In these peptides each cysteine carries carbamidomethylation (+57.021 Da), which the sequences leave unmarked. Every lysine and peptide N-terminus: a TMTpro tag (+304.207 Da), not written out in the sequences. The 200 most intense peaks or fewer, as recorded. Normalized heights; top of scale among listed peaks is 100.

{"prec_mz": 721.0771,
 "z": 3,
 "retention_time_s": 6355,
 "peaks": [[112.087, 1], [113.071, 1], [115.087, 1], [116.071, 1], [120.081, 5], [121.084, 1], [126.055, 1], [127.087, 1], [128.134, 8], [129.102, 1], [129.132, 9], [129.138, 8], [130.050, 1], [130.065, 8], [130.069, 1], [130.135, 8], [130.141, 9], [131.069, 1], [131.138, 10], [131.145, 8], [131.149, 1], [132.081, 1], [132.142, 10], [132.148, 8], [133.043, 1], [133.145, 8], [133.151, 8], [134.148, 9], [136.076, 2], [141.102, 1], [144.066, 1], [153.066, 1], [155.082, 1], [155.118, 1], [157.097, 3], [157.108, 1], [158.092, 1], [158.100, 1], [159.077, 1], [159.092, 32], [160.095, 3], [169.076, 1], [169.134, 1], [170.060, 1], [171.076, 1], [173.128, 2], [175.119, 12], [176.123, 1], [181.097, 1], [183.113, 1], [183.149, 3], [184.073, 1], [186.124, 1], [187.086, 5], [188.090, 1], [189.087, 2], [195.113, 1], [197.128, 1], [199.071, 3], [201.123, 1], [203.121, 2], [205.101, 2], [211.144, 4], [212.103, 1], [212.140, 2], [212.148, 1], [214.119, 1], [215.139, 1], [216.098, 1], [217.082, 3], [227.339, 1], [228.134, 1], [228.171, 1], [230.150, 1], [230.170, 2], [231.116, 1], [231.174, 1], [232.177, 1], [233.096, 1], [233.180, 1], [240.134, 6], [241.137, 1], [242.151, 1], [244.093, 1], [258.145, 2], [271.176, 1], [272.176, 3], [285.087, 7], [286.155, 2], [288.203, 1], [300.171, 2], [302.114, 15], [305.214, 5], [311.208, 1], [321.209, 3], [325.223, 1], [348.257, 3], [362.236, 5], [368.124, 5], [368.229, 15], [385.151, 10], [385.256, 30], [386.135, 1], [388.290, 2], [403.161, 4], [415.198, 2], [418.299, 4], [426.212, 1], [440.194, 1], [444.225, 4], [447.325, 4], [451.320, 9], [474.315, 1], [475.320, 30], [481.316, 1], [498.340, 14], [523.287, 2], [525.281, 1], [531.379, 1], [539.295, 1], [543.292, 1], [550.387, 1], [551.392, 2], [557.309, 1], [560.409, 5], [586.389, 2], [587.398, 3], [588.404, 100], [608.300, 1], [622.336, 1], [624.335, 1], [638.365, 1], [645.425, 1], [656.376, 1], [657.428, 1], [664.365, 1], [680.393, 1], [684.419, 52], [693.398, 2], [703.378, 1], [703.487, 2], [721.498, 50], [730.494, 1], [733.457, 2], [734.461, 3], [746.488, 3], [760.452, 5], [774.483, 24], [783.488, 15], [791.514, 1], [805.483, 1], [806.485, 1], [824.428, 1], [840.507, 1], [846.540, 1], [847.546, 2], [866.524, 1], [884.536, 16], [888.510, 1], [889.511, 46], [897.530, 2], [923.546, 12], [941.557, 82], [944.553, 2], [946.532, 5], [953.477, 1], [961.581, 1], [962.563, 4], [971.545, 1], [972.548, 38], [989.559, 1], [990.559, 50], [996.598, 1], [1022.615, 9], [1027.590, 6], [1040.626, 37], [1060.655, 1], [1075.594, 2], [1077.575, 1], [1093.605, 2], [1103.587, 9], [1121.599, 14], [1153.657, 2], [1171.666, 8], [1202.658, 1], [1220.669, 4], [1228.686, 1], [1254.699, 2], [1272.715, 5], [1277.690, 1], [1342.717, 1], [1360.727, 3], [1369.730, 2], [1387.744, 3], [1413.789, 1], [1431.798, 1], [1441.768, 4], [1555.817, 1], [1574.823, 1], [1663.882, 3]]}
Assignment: GLIWDTMVGTVWIPLR
Est. probability: 99%
Chemical formula: C96[13C]7H162N22[15N]2O24S
Matched intensity: 81%
Backbone bonds with an ion: 15 of 15
Organism: Rattus norvegicus
Neutral mass: 2160.209 Da
Peak assignments: Imm-R-NH3 = 112.087, reporter ion = 128.134, int VG-CO = 129.102, reporter ion = 129.132, reporter ion = 129.138, reporter ion = 130.135, reporter ion = 130.141, reporter ion = 131.138, reporter ion = 131.145, reporter ion = 131.149, reporter ion = 132.142, reporter ion = 132.148, reporter ion = 133.145, reporter ion = 133.151, reporter ion = 134.148, int VG = 157.097, y1-H2O = 157.108, y1-NH3 = 158.092, int VG isotope = 158.100, int GT = 159.077, Imm-W = 159.092, Imm-W isotope = 160.095, int TV-CO = 173.128, y1 = 175.119, y1 isotope = 176.123, int TV-H2O = 183.113, int IP-CO = 183.149, int DT-CO = 189.087, int DT-H2O = 199.071, int TV = 201.123, int MV-CO = 203.121, int TM-CO = 205.101, int IP = 211.144, int IP isotope = 212.148, int DT = 217.082, int MV = 231.116, int TM = 233.096, int VGT-H2O = 240.134, int VGT-H2O isotope = 241.137, int VGT = 258.145, y2-NH3 = 271.176, int IW-CO = 272.176, int VW = 286.155, y2 = 288.203, int IW = 300.171, int WD = 302.114, intact tag = 305.214, b1 = 362.236, y3-NH3 = 368.229, int WDT-H2O = 385.151, y3 = 385.256, int WDT = 403.161, int IWD = 415.198, int GTVW = 444.225, a2 = 447.325, b2 = 475.320, y4-NH3 = 481.316, y4 = 498.340, y13+++ = 525.281, a3 = 560.409, b3 = 588.404, y5 = 684.419, a4 = 746.488, b4 = 774.483, y6 = 783.488, y7-H2O = 866.524, y7 = 884.536, b5 = 889.511, y8-H2O = 923.546, y8 = 941.557, a6 = 962.563, b6-H2O = 972.548, b6 = 990.559, y9-H2O = 1022.615, y9 = 1040.626, a7 = 1093.605, b7-H2O = 1103.587, b7 = 1121.599, y10-H2O = 1153.657, y10 = 1171.666, b8-H2O = 1202.658, b8 = 1220.669, y11-H2O = 1254.699, y11 = 1272.715, b9 = 1277.690, b10-H2O = 1360.727, y12-H2O = 1369.730, y12 = 1387.744, y13-H2O = 1555.817, b12 = 1663.882

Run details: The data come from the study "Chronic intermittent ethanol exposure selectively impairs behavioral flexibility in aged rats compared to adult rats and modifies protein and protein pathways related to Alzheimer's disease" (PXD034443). The biological material was derived from Rattus norvegicus. Sample conditions: material: hippocampus; time: aged (70 weeks old at start); tmt mix: ethanol gavage and water gavage rats; fraction: 3. For digestion, trypsin was used. Data were collected on Q Exactive HF.